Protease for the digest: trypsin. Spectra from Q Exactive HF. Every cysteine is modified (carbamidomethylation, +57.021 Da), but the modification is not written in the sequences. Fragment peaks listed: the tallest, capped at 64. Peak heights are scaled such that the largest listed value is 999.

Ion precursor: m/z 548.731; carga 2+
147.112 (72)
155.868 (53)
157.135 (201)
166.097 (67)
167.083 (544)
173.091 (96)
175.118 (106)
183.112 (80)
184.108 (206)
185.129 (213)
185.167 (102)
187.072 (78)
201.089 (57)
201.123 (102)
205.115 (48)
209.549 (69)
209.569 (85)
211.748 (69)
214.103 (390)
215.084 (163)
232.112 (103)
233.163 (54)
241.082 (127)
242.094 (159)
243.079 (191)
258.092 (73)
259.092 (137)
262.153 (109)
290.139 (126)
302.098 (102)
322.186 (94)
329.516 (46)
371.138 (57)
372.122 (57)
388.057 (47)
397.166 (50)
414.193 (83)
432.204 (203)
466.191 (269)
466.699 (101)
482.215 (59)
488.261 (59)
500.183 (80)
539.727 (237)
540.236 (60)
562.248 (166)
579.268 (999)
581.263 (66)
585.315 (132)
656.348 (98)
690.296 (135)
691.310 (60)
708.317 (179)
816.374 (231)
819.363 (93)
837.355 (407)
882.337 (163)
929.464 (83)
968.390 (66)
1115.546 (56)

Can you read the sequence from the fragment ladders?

Since the precursor at m/z 548.731 has charge 2+, its neutral mass is 1095.447 Da.

The y series goes from the C-terminus, and its starting value is water plus a proton (19.018):
y2 322.186: +303.168 = a mass that would fit F + R
y3 482.215: +160.029 = C(+57.02)
y4 579.268: +97.053 = P
y5 708.317: +129.049 = E
y6 837.355: +129.038 = E
y7 968.390: +131.035 = M
From the last y ion to the whole peptide (MH+): 128.06 = Q

Combined: QMEEPC<gap 303.168>. These steps give only the mass of each gap.

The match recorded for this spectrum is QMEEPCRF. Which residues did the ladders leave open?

The gap of 303.168 is RF, calculated 303.170.
Whole peptide: calculated 1095.448 Da, measured 1095.447.

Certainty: secure, 99%
Identified fragments: 232.11 (a2+) | 241.08 (int(EE-H2O)) | 242.09 (b2-H2O+) | 243.08 (b2-NH3+) | 258.09 (int(PC)) | 259.09 (int(EE)) | 290.14 (y4++) | 322.19 (y2+) | 371.14 (b3-H2O+) | 372.12 (b3-NH3+) | 414.19 (int(PCR)) | 466.19 (b7++) | 482.22 (y3+) | 500.18 (b4-H2O+) | 539.73 (prec-H2O++) | 562.25 (y4-NH3+) | 579.27 (y4+) | 690.30 (y5-H2O+) | 708.32 (y5+) | 837.36 (y6+) | 968.39 (y7+)